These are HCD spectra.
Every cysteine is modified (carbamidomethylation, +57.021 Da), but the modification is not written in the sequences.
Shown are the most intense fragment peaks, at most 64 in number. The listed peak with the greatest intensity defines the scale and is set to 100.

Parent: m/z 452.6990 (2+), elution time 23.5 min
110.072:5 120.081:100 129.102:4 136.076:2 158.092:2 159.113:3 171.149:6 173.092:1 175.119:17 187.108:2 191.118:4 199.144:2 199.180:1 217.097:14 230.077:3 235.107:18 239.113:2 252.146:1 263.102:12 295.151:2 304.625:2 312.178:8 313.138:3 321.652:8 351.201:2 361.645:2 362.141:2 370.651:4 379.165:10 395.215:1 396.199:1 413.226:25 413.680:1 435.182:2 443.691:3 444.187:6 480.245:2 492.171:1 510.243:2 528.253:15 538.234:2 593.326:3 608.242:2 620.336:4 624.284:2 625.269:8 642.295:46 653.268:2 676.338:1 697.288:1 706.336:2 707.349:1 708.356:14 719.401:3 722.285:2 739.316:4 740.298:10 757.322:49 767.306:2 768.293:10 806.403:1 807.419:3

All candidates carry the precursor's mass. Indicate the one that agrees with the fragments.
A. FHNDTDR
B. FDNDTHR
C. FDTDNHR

Option: B; peptide: FDNDTHR. b and y ions matched in the spectrum: 3 for A, 10 for B and 7 for C.

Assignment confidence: almost certain, 99%
Peak annotations:
mz,ion
110.072,immonium H
120.081,immonium F
158.092,y1-NH3+
175.119,y1+
230.077,internal-DN
235.107,a2+
239.113,internal-TH
263.102,b2+
295.151,y2-NH3+
312.178,y2+
313.138,y5-NH3++
321.652,y5++
370.651,y6-NH3++
379.165,y6++
395.215,y3-H2O+
396.199,y3-NH3+
413.226,y3+
443.691,p-H2O++
444.187,p-NH3++
492.171,b4+
510.243,y4-H2O+
528.253,y4+
624.284,y5-H2O+
625.269,y5-NH3+
642.295,y5+
739.316,y6-H2O+
740.298,y6-NH3+
757.322,y6+